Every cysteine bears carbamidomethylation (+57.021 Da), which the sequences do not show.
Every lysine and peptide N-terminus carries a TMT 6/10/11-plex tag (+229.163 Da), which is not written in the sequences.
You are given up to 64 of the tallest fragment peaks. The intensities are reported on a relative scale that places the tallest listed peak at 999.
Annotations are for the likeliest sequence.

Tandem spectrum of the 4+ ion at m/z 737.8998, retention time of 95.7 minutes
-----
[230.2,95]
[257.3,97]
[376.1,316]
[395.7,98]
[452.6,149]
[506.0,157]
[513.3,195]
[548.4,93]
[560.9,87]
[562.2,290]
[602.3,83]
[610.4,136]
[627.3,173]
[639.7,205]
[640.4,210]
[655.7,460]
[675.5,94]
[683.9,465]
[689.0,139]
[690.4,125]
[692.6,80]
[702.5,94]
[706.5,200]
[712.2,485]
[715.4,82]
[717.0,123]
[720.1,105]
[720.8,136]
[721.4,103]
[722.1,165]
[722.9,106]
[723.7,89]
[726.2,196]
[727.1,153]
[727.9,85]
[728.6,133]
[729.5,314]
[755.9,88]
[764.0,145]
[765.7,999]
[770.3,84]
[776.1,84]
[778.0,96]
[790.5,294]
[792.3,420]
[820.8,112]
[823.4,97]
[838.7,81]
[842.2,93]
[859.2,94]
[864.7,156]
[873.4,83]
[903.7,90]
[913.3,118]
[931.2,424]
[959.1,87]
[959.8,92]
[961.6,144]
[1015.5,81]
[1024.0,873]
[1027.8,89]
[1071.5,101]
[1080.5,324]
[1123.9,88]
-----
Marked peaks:
m/z 1024.0: b12^2
m/z 712.2: b7^2
m/z 683.9: y9^2
m/z 655.7: b6^2
m/z 792.3: b8^2
m/z 1080.5: b13^2
m/z 376.1: y1
m/z 790.5: y4
m/z 562.2: b5^2
m/z 513.3: y2
m/z 627.3: y3
m/z 506.0: b4^2
m/z 764.0: y10^2
m/z 913.3: y12^2
m/z 257.3: y2^2
m/z 959.1: b11^2
m/z 873.4: b9^2
m/z 602.3: y8^2
Potential peptides:
1. KYPYLWLCYNGEIYNHK | 99%
Chemical formula: C132[13C]12H209N28[15N]3O33S
Calculated monoisotopic mass: 2947.5663 Da
Share of listed intensity explained: 43%
From protein: Asparagine synthetase [glutamine-hydrolyzing] (ASNS, P08243)
Protein positions: 66-82
Residues whose order the peaks leave open: K1-Y4, N10-G11

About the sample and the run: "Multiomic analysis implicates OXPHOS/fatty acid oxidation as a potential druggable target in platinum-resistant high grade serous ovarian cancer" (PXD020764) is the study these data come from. Source species: Homo sapiens. The sample: material: cells; health: high grade serous ovarian cancer; extract: acetyl-lysine peptide enrichment (acetylome); multiplexed conditions: cell line pairs (platinum-sensitive and resistant), carboplatin 8 h, 24 h or vehicle, plus bridge channel. Peptides were produced with trypsin as the protease. Instrument: Orbitrap Fusion; fragmentation: CID. The fragment scans are low resolution (about ±0.5 m/z).